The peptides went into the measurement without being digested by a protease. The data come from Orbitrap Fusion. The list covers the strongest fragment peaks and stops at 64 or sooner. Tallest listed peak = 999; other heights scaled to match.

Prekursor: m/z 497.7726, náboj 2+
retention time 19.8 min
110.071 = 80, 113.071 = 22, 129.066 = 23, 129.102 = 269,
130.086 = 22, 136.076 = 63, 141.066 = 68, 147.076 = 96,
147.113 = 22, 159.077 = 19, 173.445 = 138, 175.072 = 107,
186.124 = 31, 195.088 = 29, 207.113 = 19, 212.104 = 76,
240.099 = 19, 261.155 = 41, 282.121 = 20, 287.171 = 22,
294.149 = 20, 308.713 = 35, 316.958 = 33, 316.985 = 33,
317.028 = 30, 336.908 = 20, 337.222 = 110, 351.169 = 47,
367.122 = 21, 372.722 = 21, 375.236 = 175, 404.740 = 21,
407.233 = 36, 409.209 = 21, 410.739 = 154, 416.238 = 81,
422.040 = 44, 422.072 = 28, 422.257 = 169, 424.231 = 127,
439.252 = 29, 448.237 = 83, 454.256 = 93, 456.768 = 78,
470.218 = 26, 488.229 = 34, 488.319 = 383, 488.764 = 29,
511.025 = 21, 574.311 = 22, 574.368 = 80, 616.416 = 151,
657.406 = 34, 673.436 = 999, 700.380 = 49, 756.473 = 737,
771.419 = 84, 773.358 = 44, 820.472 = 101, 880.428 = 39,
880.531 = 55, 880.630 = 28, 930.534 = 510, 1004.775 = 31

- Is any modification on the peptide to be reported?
  Yes. What should be reported: oxidation on M3.

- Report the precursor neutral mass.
  The calculation (m/z − 1.00728) × 2 returns 993.531 Da.

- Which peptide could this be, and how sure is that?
  SSM(ox)GKIRTV, secure, 99%

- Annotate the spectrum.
  375.236 (y(3)), 488.319 (y(4)), 616.416 (y(5)), 308.713 (y(5)^2), 673.436 (y(6)), 337.222 (y(6)^2), 820.472 (y(7)), 410.739 (y(7)^2), 454.256 (y(8)^2), 175.072 (b(2)), 756.473 (y(7)-CH4SO), 422.257 (y(8)-CH4SO^2), 147.076 (a(2)), 488.764 (parent-H2O^2)

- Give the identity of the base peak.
  m/z 673.436: y(6), the last 6 residues (GKIRTV), charge 1+.